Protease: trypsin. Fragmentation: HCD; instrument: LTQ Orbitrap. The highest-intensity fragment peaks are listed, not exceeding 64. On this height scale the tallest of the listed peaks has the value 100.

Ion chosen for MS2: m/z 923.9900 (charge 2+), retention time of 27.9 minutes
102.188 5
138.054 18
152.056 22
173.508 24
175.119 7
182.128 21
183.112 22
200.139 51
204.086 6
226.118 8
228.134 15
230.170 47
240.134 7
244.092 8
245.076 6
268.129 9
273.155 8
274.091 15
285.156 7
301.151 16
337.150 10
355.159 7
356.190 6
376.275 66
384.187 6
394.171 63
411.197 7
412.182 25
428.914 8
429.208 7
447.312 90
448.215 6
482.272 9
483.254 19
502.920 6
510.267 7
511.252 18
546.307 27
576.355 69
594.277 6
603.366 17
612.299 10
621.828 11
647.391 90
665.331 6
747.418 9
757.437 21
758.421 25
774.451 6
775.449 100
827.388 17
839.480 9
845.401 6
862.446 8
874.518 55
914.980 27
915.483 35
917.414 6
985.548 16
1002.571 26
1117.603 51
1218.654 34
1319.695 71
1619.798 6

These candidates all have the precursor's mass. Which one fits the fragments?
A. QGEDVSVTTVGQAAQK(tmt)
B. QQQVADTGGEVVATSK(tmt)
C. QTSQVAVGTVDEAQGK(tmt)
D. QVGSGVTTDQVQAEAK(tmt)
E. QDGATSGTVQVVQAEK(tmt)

QVGSGVTTDQVQAEAK(tmt), labeled D. Matched b and y ions: 2 for A, 1 for B, 1 for C, 14 for D and 3 for E.

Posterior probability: 0.99
Interpreted peaks:
mz,ion
376.275,y1+
447.312,y2+
576.355,y3+
647.391,y4+
775.449,y5+
874.518,y6+
1002.571,y7+
1117.603,y8+
1218.654,y9+
1319.695,y10+
228.134,b2+
285.156,b3+
429.208,b5+
845.401,b9+
757.437,y5-H2O+
758.421,y5-NH3+
985.548,y7-NH3+
268.129,b3-NH3+
355.159,b4-NH3+
411.197,b5-H2O+
412.182,b5-NH3+
510.267,b6-H2O+
511.252,b6-NH3+
612.299,b7-NH3+
827.388,b9-H2O+
200.139,a2+
914.980,prec-H2O++
244.092,int. DQ
301.151,int. VGSG
356.190,int. QVQ
230.170,tag ion
915.483,prec-H2O++ M+1